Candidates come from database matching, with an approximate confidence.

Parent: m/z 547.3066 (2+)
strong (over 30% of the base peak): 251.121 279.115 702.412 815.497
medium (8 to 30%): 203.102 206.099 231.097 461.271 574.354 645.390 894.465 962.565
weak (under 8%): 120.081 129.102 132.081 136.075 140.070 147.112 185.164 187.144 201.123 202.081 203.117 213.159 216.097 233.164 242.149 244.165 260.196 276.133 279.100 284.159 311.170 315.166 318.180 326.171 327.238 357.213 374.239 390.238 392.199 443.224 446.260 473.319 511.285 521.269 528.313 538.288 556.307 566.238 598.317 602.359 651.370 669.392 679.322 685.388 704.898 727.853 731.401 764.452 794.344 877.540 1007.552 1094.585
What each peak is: 120.08 (imm. F); 129.10 (y1-H2O); 147.11 (y1); 201.12 (int IS); 202.08 (int SN); 242.15 (int IGA); 251.12 (a2); 260.20 (y2); 279.12 (b2); 315.17 (int ISN); 318.18 (int FIG); 357.21 (y3-NH3); 374.24 (y3); 392.20 (b3); 461.27 (y4); 574.35 (y5); 645.39 (y6); 685.39 (y7-NH3); 702.41 (y7); 815.50 (y8); 962.57 (y9)
Leading candidate: MFIGAISNLK, 0.99
Modified residues: none
Formula: C50H84N12O13S
Calculated monoisotopic mass: 1092.6002 Da
Error: -1.4 ppm
Protein match: ATP-dependent DNA helicase PcrA (pcrA, P64318)
Residues: 139-148
Taxon: Staphylococcus aureus
Precursor neutral mass: 1092.599 Da

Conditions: The specimen is from Staphylococcus aureus. The digest was prepared with trypsin. These spectra were measured on Q Exactive.